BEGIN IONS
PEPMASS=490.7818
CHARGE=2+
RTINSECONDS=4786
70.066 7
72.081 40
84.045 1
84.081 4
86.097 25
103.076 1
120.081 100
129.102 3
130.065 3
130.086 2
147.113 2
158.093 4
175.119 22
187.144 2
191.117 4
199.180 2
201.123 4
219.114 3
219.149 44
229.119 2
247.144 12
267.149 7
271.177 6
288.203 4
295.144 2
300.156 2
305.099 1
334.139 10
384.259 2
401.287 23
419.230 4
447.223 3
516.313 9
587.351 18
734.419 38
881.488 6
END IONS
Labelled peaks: y1 +R (175.119) | y2 +L (288.203) | y3 +I (401.287) | y4 +D (516.313) | y5 +A (587.351) | y6 +F (734.419) | y7 +F (881.488) | b2 +VF (247.144) | y1-NH3 (158.093) | y2-NH3 (271.177) | y3-NH3 (384.259) | a2 (219.149) | int(FA-CO) (191.117) | int(DI-CO) (201.123) | int(FA) (219.114) | int(DI) (229.119) | int(FF-CO) (267.149) | int(FF) (295.144) | int(ADI) (300.156) | int(FAD) (334.139) | int(FADI) (447.223) | immonium V (72.081) | immonium L/I (86.097) | immonium F (120.081)
Peptide candidates:
#1 VFFADILR (confident, 99%)
Precursor mass error: -0.1 ppm | Intensity explained: 92% | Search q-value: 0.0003 | Measured neutral mass: 979.549 Da | Stretches of unproven order: none

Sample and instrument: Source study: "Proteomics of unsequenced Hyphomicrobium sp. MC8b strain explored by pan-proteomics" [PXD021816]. The origin of the sample is Hyphomicrobium sp. MC8b. Sample conditions: strain: MC8b; material: cells; medium: mineral minimal medium; time: exponential phase; genome: PRJEB40967. Protease used: trypsin. Acquired on Q Exactive HF.